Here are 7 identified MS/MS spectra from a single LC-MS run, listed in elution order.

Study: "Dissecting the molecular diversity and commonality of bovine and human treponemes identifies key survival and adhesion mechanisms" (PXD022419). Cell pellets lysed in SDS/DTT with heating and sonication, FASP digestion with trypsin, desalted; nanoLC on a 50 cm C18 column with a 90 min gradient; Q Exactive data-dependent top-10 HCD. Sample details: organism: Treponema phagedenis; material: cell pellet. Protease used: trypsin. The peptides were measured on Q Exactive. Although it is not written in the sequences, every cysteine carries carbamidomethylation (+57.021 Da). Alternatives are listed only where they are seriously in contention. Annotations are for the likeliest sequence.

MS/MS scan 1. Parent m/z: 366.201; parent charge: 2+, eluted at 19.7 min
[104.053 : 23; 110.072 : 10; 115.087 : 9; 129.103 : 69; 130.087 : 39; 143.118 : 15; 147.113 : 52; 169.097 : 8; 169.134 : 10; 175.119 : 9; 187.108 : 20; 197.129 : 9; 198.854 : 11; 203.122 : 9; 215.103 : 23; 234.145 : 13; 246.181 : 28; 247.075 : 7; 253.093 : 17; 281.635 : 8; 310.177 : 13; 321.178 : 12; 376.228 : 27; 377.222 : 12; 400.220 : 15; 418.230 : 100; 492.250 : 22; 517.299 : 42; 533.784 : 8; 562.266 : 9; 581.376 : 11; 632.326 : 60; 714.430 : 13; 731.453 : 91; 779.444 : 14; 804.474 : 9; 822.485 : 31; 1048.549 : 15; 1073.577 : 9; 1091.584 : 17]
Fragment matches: 147.11 y1 +K; 234.15 y2 +S; 321.18 y3 +S; 418.23 y4 +P; 517.30 y5 +V; 632.33 y6 +D; 215.10 b2 +VD; 129.10 y1-H2O; 130.09 y1-NH3; 400.22 y4-H2O; 187.11 a2; 169.13 internal VP-CO; 197.13 internal VP
Possible sequences:
#1 VDVPSSK (high)

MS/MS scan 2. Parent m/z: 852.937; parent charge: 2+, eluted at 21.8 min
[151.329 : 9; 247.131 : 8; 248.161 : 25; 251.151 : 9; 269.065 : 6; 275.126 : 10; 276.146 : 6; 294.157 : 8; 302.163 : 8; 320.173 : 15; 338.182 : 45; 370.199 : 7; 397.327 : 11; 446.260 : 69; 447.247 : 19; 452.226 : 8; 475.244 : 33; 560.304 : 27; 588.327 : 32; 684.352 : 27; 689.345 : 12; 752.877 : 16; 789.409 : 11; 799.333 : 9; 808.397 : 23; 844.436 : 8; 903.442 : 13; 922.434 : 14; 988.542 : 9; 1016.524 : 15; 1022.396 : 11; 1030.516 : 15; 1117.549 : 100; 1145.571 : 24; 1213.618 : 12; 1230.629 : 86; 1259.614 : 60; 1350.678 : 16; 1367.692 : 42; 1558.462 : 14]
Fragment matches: 248.16 y2 +TK; 446.26 y4 +PT; 560.30 y5 +N; 689.35 y6 +E; 1030.52 y9 +NNI; 1117.55 y10 +S; 1230.63 y11 +L; 1367.69 y12 +H; 684.35 y12^2; 752.88 y13^2 +H; 338.18 b3 +VTH; 475.24 b4 +H; 588.33 b5 +L; 789.41 b7 +SN; 903.44 b8 +N; 452.23 b8^2; 1016.52 b9 +I; 1145.57 b10 +E; 1259.61 b11 +N; 1213.62 y11-NH3; 1350.68 y12-NH3; 320.17 b3-H2O; 447.25 a4; 247.13 internal HH-CO; 251.15 internal HL; 275.13 internal HH
Possible sequences:
#1 VTHHLSNNIENPTTK (high)

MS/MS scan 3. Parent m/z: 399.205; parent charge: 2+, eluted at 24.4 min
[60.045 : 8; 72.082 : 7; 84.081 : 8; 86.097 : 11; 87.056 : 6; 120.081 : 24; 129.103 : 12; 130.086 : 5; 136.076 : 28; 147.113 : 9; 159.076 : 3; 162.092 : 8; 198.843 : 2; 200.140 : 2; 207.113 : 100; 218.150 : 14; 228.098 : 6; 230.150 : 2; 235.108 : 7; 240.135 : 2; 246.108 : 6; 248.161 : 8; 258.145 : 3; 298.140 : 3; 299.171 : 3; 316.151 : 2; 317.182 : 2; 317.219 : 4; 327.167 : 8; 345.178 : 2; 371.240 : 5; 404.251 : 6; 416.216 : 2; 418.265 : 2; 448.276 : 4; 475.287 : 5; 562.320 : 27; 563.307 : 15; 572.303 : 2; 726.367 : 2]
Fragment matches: 147.11 y1 +K; 248.16 y2 +T; 448.28 y4 +SL; 563.31 y5 +D; 726.37 y6 +Y; 235.11 b2 +AY; 129.10 y1-H2O; 130.09 y1-NH3; 230.15 y2-H2O; 207.11 a2; 298.14 internal DSL-H2O; 316.15 internal DSL; 60.05 Imm-S; 84.08 Imm-K-NH3; 86.10 Imm-L/I; 136.08 Imm-Y
Possible sequences:
#1 AYDSLTK (high)

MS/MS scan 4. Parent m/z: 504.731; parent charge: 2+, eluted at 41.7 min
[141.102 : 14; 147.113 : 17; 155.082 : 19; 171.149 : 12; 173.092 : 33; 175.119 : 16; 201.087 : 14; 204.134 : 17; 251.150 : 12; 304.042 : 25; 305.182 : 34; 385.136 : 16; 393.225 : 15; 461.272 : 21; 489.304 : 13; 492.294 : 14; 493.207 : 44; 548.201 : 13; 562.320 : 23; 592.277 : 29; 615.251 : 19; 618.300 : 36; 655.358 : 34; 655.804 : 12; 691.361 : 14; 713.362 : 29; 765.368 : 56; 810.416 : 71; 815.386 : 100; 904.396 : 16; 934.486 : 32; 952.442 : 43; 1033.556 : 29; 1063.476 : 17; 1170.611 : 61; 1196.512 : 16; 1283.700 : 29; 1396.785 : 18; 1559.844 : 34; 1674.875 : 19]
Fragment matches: 175.12 y1 +R; 618.30 y4 +WEQ; 765.37 y5 +F
Possible sequences:
#1 NEFWEQR (fairly high)
Probably co-isolated: AELDEHCYVFAR, 3+, precursor 503.90. Ions: 201.09 b2; 393.23 y3; 492.29 y4; 655.36 y5; 815.39 y6; 952.44 y7; 1196.51 y9

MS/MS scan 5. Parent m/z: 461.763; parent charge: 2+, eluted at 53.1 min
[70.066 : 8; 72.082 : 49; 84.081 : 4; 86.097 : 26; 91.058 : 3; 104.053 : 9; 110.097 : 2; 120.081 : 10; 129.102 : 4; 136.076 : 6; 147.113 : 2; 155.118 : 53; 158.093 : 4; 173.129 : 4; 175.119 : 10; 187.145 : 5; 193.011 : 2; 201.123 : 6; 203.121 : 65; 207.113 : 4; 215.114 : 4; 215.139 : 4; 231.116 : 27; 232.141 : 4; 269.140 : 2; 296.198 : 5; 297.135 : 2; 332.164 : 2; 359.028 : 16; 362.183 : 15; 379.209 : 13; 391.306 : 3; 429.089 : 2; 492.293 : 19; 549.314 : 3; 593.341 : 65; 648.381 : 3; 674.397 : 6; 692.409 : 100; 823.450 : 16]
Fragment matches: 175.12 y1 +R; 232.14 y2 +G; 379.21 y3 +F; 492.29 y4 +I; 593.34 y5 +T; 692.41 y6 +V; 823.45 y7 +M; 231.12 b2 +VM; 158.09 y1-NH3; 215.11 y2-NH3; 362.18 y3-NH3; 674.40 y6-H2O; 203.12 a2; 173.13 internal VT-CO; 187.15 internal TI-CO; 201.12 internal VT; 215.14 internal TI; 332.16 internal MVT; 72.08 Imm-V; 86.10 Imm-L/I; 104.05 Imm-M; 120.08 Imm-F
Possible sequences:
#1 VMVTIFGR (high)

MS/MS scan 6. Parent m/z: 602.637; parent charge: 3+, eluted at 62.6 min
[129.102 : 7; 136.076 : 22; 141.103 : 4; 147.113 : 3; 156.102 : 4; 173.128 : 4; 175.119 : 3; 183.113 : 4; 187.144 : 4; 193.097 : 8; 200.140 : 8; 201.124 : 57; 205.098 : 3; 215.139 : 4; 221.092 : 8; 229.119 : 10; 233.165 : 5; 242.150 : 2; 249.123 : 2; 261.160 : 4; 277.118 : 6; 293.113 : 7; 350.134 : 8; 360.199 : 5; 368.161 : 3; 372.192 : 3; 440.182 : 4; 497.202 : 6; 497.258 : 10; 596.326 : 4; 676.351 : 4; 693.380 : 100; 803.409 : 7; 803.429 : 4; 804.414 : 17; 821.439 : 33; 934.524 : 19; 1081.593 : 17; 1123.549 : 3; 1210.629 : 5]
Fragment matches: 175.12 y1 +R; 360.20 y3 +QG; 497.26 y4 +H; 596.33 y5 +V; 693.38 y6 +P; 821.44 y7 +Q; 934.52 y8 +I; 1081.59 y9 +F; 1210.63 y10 +E; 229.12 b2 +DI; 676.35 y6-NH3; 804.41 y7-NH3; 201.12 a2; 193.10 internal GY-CO; 205.10 internal FG; 221.09 internal GY; 233.17 internal IF-CO; 242.15 internal IQ; 249.12 internal EF-CO; 261.16 internal IF; 277.12 internal EF; 293.11 internal YE; 350.13 internal GYE; 368.16 internal FGY; 440.18 internal YEF; 497.20 internal FGYE; 136.08 Imm-Y
Possible sequences:
#1 DIFGYEFIQPVHQGR (high)

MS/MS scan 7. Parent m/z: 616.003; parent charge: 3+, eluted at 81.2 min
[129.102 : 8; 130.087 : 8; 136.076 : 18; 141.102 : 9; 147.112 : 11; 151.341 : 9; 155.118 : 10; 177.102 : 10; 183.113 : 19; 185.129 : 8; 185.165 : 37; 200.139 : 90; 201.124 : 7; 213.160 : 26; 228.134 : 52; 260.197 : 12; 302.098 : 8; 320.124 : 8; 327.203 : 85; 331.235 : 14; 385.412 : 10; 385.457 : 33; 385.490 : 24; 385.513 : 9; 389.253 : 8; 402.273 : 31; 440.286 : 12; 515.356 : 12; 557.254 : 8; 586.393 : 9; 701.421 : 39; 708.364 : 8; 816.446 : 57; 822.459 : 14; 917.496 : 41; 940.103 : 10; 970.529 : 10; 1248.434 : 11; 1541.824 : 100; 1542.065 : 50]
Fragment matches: 147.11 y1 +K; 260.20 y2 +I; 331.24 y3 +A; 402.27 y4 +A; 515.36 y5 +I; 586.39 y6 +A; 701.42 y7 +D; 816.45 y8 +D; 917.50 y9 +T; 228.13 b2 +NI; 327.20 b3 +V; 440.29 b4 +I; 129.10 y1-H2O; 130.09 y1-NH3; 970.53 y10-H2O; 200.14 a2; 185.13 internal AI; 185.17 internal IV-CO; 213.16 internal IV; 302.10 internal DDA; 320.12 internal GFD
Possible sequences:
#1 NIVIVGFDATDDAIAAIK (high)